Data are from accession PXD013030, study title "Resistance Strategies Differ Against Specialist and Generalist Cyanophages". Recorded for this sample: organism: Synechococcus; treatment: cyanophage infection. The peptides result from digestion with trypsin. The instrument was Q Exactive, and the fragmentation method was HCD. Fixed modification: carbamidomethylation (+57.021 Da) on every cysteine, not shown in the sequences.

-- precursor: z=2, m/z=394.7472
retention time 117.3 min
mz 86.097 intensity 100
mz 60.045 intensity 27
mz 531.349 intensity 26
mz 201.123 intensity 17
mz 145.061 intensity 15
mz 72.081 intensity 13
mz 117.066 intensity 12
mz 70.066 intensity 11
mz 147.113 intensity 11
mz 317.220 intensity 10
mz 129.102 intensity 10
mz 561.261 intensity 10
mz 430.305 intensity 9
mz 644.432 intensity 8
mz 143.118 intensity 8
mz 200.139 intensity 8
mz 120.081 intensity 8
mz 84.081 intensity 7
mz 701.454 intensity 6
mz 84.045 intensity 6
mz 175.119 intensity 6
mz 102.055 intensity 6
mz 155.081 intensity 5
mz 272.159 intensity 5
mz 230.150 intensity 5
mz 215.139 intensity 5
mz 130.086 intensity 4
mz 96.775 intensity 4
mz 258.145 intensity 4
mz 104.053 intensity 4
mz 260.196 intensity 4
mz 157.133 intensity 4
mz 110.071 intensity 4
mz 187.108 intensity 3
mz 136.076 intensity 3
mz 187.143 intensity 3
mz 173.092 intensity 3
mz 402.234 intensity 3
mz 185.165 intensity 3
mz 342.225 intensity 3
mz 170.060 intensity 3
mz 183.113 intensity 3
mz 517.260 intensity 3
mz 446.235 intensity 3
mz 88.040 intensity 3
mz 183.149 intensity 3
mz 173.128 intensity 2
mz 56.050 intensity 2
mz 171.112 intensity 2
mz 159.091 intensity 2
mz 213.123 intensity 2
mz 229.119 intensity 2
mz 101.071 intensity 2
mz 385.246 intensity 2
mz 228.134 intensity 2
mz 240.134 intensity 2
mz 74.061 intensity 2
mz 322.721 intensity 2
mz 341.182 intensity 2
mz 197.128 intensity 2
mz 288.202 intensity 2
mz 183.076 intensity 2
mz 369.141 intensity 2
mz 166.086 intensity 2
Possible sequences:
  SLTGLGLK [medium]
  SLGTLGLK [very low]
Two adjacent residues could be the other way round.
What each peak is (top candidate):
a1: 60.045
imm T: 74.061
imm K-NH3: 84.081
imm L/I: 86.097
y1-H2O: 129.102
y1-NH3: 130.086
internal GL-CO: 143.118
y1: 147.113
internal GL: 171.112
a2: 173.128
b2-H2O: 183.113
internal LT-CO: 187.143
internal LT-H2O: 197.128
b2: 201.123
internal LT: 215.139
internal GLG: 228.134
y2: 260.196
internal LTG: 272.159
y3: 317.220
b4-H2O: 341.182
y7-H2O^2: 342.225
internal LTGL: 385.246
y4: 430.305
y7: 701.454